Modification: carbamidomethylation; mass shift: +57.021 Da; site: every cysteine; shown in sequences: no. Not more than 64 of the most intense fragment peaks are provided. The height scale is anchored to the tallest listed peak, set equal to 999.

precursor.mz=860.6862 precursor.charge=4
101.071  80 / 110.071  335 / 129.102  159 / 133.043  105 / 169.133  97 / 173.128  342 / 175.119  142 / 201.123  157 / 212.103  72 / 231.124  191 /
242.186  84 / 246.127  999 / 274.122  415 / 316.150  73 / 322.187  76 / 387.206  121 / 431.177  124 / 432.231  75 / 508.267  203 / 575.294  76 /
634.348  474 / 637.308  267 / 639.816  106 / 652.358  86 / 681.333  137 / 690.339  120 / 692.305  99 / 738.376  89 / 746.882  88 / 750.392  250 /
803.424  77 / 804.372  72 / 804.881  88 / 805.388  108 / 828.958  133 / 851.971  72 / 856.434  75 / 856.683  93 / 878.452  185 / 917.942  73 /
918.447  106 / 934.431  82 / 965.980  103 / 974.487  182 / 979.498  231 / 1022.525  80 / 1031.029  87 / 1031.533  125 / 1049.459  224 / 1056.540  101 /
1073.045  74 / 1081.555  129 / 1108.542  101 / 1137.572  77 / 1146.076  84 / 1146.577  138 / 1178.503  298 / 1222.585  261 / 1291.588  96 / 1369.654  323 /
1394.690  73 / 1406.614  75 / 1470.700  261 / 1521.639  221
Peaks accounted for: y1+ (175.119), y2+ (322.187), y3+ (508.267), y4+ (637.308), y5+ (750.392), y6+ (878.452), y7+ (979.498), y8+ (1108.542), y9+ (1222.585), y10+ (1369.654), y11+ (1470.700), y14++ (917.942), y15++ (974.487), y16++ (1031.029), y17++ (1081.555), y18++ (1146.076), y23++ (1394.690), b2+ (274.122), b3+ (387.206), b5+ (652.358), b7++ (432.231), b10++ (575.294), b11++ (639.816), b12++ (690.339), b13++ (746.882), b14++ (803.424), y15-NH3++ (965.980), y16-NH3++ (1022.525), y17-NH3++ (1073.045), y18-NH3++ (1137.572), b5-H2O+ (634.348), b12-H2O++ (681.333), a1+ (133.043), a2+ (246.127), prec-NH3++++ (856.434), internal PN (212.103), internal IK (242.186), imm(Q) (101.071), imm(H) (110.071), prec-NH3++++ isotope (856.683), y14++ isotope (918.447), y16++ isotope (1031.533), y18++ isotope (1146.577)
Putative peptide: CIIKHPNGTQETILLNHTFNETQIEWFR
Confidence in the match: 99%
Also possible: none found
Modifications: only the fixed ones
Calculated mass: 3438.7143 Da
Precursor mass error: +0.4 ppm
Explained intensity: 71%
From protein: Aconitate hydratase, mitochondrial (ACO2, Q99798)
Precursor neutral mass: 3438.716 Da
Stretches of unproven order: C1-I2, K4-H5, P6-N7, G8-Q10, L15-H17

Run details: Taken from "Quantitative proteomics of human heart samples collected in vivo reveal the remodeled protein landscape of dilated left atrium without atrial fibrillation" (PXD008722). Source species: Homo sapiens. Experimental condition: material: right atrium biopsy; clinical group: mitral valve regurgitation; fraction: 5. Digestion: trypsin. Instrument: Q Exactive (fragmentation by HCD).